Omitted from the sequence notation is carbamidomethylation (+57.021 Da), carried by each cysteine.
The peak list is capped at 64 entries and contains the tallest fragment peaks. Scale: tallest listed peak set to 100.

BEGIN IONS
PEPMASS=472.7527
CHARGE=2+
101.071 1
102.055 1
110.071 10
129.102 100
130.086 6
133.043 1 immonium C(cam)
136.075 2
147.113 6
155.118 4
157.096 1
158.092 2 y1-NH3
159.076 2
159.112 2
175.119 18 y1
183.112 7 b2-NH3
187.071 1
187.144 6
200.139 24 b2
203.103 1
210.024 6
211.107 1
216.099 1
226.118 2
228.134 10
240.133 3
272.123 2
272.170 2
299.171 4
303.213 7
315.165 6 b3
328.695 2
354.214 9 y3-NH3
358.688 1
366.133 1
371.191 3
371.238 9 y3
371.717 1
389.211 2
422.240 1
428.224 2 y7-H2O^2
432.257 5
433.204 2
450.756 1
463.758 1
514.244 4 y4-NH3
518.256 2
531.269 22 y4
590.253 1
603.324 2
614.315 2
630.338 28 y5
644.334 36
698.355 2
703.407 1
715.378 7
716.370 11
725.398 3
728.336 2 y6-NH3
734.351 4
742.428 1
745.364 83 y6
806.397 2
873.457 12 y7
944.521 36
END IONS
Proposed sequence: AKDVCPVR - very high, 99%
Formula: C39H69N13O12S; Error: -0.1 ppm; Intensity explained: 42%; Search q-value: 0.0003; Protein match: Fibroleukin (FGL2, Q14314); Protein positions: 35-42; Organism: Homo sapiens

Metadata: Sample species: Homo sapiens. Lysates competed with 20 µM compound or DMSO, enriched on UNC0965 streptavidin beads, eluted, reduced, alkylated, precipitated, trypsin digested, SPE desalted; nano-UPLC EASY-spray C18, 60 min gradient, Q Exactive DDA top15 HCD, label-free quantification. Sample conditions: strain: peripheral blood mononuclear cells; material: whole cell lysate; extract: affinity pull-down on immobilised UNC0965 (biotinylated UNC0638). Protease used: trypsin. What were the spectra measured on? Q Exactive. Peaks come from MaxQuant's processed lists, in which most multiply charged fragments are given as 1+.